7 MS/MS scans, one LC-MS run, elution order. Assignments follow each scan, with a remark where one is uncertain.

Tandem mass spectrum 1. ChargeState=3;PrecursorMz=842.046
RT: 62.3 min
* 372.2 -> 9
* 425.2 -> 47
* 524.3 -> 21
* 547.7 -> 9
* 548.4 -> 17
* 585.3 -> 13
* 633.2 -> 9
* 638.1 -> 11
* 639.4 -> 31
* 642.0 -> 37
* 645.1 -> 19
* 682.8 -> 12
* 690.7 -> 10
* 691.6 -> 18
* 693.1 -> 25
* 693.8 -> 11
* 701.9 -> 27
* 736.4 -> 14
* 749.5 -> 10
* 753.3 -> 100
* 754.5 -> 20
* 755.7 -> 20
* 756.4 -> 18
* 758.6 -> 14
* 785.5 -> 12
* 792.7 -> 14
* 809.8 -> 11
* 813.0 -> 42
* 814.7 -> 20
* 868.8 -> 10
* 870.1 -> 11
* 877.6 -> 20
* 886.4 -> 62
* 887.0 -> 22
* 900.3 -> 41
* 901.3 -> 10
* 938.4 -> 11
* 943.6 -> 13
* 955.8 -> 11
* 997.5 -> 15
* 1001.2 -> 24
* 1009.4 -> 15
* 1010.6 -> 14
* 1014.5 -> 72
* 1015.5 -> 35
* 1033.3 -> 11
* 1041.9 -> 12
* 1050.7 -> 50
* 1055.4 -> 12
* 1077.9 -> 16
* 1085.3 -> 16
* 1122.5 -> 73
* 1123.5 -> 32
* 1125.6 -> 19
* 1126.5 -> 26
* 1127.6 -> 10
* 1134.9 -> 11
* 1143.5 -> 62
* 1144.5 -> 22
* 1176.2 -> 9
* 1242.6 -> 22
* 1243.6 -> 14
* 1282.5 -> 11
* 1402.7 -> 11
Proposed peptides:
1. AGQN[Deamidated]GWHVSAIC[Carbamidomethyl]VENFNDVSYR	highly likely, 85%
2. other	less likely, 15%
Modifications: deamidation on N4 and carbamidomethylation on C12 | Chemical formula: C109H158N32O36S | Matched intensity: 76% | Bonds covered: 14 of 21 | Neutral mass: 2523.116 Da
Peak labels:
ion	m/z
y6	753.3
b11	1122.5
y8	1014.5
b16(2+)	886.4
y9	1143.5
b19(2+)	1050.7
y3	425.2
b15(2+)	813.0
y7	900.3
b12(2+)	642.0
y8 13C	1015.5
b11 13C	1123.5
y5	639.4
y11(2+)	701.9
y9-NH3	1126.5
b18(2+)	1001.2
y9 13C	1144.5
y10	1242.6
y15(2+)	887.0
y4	524.3
y6 13C	754.5
b16-H2O(2+)	877.6
y19-H2O(2+) or y9-H2O	1125.6
b13(2+)	691.6
y8-NH3	997.5
b10	1009.4
y6-NH3	736.4
y10 13C	1243.6
y12(2+)	758.6
b17(2+)	943.6
y11	1402.7
b9	938.4
y16(2+)	955.8
b12	1282.5
y9-NH3 13C	1127.6
y7 13C	901.3
y12-H2O(2+)	749.5
b4	372.2

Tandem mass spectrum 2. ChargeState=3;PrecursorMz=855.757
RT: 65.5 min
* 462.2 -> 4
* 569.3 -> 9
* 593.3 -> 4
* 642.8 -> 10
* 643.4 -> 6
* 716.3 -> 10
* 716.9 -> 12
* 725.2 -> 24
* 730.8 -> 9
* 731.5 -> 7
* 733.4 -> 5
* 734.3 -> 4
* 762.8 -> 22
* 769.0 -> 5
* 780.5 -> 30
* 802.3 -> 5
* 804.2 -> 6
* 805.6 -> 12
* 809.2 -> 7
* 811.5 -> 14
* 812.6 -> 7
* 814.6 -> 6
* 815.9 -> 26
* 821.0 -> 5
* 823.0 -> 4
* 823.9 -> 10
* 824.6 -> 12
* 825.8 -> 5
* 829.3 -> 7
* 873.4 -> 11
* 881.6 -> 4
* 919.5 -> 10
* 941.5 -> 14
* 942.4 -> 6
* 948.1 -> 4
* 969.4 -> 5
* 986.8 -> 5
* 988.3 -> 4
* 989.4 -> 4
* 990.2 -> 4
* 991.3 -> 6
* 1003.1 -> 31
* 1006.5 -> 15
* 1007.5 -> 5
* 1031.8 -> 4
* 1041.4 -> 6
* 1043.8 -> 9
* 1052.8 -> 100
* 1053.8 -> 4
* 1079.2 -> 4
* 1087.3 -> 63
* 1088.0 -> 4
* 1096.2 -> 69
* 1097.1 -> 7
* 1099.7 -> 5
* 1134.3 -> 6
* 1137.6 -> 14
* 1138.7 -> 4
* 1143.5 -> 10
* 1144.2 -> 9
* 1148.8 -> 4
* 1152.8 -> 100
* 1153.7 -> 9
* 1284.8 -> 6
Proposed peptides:
1. VSEGPRPFAPVFFQSDDKVSLQD	almost certain, 99%
Modifications: none | Chemical formula: C116H173N29O37 | Matched intensity: 64% | Bonds covered: 12 of 22 | From protein: Microtubule-associated protein 2 (Map2, P20357) | Protein positions: 332-354 | Organism: Mus musculus | Neutral mass: 2564.249 Da
Peak labels:
ion	m/z
b19(2+)	1052.8
b21(2+)	1152.8
b20(2+)	1096.2
b20-H2O(2+)	1087.3
b18(2+)	1003.1
b14(2+)	780.5
y9	1006.5
b11	1137.6
b9	941.5
b22(3+)	811.5
b21-H2O(2+)	1143.5
b15(2+)	823.9
y8	919.5
b12(2+)	642.8
b13(2+)	716.3
b11(2+)	569.3
b19-H2O(2+)	1043.8
b12	1284.8
b9 13C	942.4
y9 13C	1007.5
b11 13C	1138.7
y4	462.2
b16(2+)	881.6

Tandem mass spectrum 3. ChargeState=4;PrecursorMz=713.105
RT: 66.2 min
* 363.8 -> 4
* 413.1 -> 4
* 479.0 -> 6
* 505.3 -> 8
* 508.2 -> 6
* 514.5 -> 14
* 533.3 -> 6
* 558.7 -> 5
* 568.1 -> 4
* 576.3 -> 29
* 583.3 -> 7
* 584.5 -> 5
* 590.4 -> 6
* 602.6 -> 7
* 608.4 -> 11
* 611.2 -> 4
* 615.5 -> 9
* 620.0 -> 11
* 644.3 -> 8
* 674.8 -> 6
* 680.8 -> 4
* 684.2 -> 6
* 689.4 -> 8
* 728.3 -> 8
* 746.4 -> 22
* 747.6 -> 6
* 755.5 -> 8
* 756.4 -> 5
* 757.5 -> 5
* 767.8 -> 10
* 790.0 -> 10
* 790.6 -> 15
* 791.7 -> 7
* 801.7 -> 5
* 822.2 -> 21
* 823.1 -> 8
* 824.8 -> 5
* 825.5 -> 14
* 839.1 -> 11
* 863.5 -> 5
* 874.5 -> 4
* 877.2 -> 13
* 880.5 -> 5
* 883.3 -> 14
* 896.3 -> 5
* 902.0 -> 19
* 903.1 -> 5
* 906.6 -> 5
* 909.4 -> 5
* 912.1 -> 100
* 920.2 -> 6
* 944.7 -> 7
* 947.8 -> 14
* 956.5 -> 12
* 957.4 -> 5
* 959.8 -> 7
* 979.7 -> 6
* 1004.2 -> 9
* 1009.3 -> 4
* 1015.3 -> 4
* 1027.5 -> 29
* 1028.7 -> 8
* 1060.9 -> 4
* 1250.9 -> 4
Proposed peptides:
1. TTPPSVYPLAPGC[Propionamide]GDTTGSSVTLGC[Carbamidomethyl]LVK	less likely, 30%
2. other	more likely than not, 70%
Neutral mass: 2848.391 Da
Peak labels:
ion	m/z
y18(2+)	912.1
y5	576.3
b10	1027.5
b7	746.4
y7	790.6
b10(2+)	514.5
y19(2+)	947.8
b9	956.5
y20(2+)	1004.2
b10 13C	1028.7
b7-H2O	728.3
y6	689.4
y7 13C	791.7
b6	583.3
b7 13C	747.6
b9 13C	957.4
y17(2+)	863.5

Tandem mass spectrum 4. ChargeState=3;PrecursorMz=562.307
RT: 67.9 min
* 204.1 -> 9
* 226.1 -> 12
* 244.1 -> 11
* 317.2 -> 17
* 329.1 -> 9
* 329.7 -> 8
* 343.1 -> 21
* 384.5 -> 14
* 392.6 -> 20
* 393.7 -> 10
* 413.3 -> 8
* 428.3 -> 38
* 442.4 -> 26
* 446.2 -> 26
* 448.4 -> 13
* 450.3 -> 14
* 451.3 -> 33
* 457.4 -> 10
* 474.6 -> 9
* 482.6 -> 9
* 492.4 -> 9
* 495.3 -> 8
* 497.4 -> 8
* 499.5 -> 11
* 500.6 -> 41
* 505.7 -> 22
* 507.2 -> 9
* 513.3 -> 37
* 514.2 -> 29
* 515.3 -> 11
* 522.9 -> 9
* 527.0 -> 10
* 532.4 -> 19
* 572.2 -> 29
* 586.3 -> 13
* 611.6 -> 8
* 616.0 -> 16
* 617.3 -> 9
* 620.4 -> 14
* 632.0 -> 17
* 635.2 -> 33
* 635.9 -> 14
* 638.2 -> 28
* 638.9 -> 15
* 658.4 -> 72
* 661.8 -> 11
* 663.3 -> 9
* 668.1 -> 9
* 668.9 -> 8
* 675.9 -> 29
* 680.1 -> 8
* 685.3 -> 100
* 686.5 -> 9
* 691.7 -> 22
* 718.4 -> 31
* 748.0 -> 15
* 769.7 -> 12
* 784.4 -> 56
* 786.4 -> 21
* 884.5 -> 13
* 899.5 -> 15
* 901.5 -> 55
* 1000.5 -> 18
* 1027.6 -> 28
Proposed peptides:
1. DKVNDIVDQVIT[Formyl]IGK	highly likely, 90%
Modifications: formylation on T12 | Chemical formula: C73H125N19O26 | Matched intensity: 51% | Bonds covered: 10 of 14 | Neutral mass: 1683.899 Da
Peak labels:
ion	m/z
b6	685.3
y6	658.4
b7	784.4
y8	901.5
y9(2+)	500.6
y8(2+)	451.3
b12-H2O(2+)	675.9
b5	572.2
b9	1027.6
y4	446.2
y7	786.4
b3	343.1
b7(2+)	392.6
y9	1000.5
y3	317.2
b8	899.5
b8(2+)	450.3
b11(2+)	620.4
b2-H2O	226.1
b2	244.1
y2	204.1
y6(2+)	329.7

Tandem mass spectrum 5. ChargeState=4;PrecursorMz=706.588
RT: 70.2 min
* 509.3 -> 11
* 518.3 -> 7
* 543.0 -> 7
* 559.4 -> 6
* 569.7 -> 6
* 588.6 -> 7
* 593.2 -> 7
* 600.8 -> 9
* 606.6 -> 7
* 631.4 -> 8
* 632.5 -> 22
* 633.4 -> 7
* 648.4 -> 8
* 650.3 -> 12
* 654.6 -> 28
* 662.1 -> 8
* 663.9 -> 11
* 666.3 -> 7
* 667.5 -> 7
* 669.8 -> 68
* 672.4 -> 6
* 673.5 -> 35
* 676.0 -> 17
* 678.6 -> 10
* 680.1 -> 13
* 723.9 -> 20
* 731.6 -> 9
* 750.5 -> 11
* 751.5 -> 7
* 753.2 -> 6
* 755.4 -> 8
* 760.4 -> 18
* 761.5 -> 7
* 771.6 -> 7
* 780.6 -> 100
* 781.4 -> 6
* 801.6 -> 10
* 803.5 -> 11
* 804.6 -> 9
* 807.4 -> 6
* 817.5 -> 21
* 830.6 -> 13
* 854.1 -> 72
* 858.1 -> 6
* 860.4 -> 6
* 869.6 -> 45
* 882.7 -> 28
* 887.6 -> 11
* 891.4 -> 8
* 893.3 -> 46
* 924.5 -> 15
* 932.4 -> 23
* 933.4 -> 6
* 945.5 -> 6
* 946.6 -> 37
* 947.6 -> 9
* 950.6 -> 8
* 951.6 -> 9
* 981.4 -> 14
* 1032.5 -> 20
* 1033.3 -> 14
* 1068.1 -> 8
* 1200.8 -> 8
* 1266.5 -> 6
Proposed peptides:
1. SGAFGHLFRPDNFIFGQS[Formyl]GAGNNWAK	highly likely, 90%
Modifications: formylation on S18 | Chemical formula: C129H179N37O36 | Matched intensity: 59% | Bonds covered: 12 of 25 | From protein: Tubulin beta-3 chain (Tubb3, Q9ERD7) | Protein positions: 78-103 | Organism: Mus musculus | Neutral mass: 2822.323 Da
Peak labels:
ion	m/z
b14(2+)	780.6
b15(2+)	854.1
y18(3+) or b18(3+)	669.8
b25(3+)	893.3
b24(3+)	869.6
b17(2+)	946.6
b16(2+)	882.7
y9	932.4
y5	632.5
y8 or b8	817.5
b13(2+)	723.9
b19(2+)	1032.5
y7	760.4
b12(2+)	650.3
b21(3+)	731.6
b20(2+)	1068.1
y7 13C	761.5
y5 13C	633.4
y4	518.3
y9 13C	933.4
a9	945.5
y11(2+)	559.4

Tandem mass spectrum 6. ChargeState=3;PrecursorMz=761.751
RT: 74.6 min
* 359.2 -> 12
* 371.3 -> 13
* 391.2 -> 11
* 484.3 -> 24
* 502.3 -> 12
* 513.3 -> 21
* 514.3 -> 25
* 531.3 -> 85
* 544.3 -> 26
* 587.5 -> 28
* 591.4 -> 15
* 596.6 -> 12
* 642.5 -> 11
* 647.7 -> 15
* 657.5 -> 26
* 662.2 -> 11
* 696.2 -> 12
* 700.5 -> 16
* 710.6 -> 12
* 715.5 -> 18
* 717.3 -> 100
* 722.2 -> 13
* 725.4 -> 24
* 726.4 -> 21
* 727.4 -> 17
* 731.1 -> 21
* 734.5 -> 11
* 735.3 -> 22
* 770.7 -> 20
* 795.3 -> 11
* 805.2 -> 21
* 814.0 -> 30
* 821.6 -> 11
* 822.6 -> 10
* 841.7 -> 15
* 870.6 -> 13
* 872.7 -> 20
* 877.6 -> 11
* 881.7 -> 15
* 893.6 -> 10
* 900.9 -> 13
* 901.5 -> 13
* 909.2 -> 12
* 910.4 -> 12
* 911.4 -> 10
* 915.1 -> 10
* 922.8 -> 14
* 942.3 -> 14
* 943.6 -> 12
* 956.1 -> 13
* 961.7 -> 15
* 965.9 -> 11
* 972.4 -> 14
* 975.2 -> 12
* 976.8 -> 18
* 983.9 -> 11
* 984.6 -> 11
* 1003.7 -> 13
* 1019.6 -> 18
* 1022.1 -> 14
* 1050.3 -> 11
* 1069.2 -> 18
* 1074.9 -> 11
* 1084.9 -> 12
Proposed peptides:
1. [Formyl]-LVVVDC[Carbamidomethyl]ESERLNAILGQIVK	more likely than not, 75%
2. other	less likely, 25%
Neutral mass: 2282.231 Da
Peak labels:
ion	m/z
b14(2+)	814.0
y5	544.3
y6	657.5
y7	770.7
b18(2+)	1019.6
b19(2+)	1069.2
y8	841.7
y18(2+)	1022.1
b12(2+)	722.2
b15(2+)	870.6
y3	359.2

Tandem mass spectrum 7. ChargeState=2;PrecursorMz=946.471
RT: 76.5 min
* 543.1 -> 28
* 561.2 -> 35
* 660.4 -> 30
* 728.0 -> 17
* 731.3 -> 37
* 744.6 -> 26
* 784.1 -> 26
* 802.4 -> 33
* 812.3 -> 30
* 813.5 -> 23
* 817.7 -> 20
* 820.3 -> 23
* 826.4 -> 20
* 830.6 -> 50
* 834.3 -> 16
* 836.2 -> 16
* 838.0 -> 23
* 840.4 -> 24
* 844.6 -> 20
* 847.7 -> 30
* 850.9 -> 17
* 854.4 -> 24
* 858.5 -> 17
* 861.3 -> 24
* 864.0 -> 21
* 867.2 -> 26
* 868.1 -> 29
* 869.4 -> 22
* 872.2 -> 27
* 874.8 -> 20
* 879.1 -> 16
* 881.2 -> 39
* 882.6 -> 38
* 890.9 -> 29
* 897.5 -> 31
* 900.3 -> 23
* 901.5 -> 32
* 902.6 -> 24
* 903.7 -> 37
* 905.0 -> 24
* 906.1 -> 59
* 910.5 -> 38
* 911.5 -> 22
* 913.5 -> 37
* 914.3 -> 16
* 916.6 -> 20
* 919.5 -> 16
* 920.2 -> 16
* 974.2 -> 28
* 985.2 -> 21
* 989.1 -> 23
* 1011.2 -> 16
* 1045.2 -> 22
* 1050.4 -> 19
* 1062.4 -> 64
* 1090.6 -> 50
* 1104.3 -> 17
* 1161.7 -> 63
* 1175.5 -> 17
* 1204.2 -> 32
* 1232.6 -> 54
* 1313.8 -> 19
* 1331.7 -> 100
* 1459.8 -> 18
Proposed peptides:
1. GFSILQAIMEAAVQNNW	highly likely, 90%
Modifications: none | Chemical formula: C85H130N22O25S | Matched intensity: 31% | Bonds covered: 7 of 16 | From protein: Glutamate receptor 3 (Gria3, Q9Z2W9) | Protein positions: 164-180 | Organism: Mus musculus | Neutral mass: 1890.927 Da
Peak labels:
ion	m/z
b13	1331.7
y9	1062.4
b11	1161.7
b12	1232.6
b8	830.6
b10	1090.6
y6	731.3
y4	561.2
y7	802.4
y5	660.4
b13-H2O	1313.8
b14	1459.8
y10	1175.5

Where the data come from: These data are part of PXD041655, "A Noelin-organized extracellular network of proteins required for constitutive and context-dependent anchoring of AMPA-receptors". The study covers Mus musculus and Rattus norvegicus. Sample conditions: method: Orbitrap Elite, nanoLC-MS/MS, CID top-10, positive; genotype: Noelin-1/2/3 triple knockout; treatment: affinity purification with anti-GluA1-4 antibody mix. The protease here was trypsin. Ion dissociation was performed by CID. Fragment tolerance: 0.5 m/z.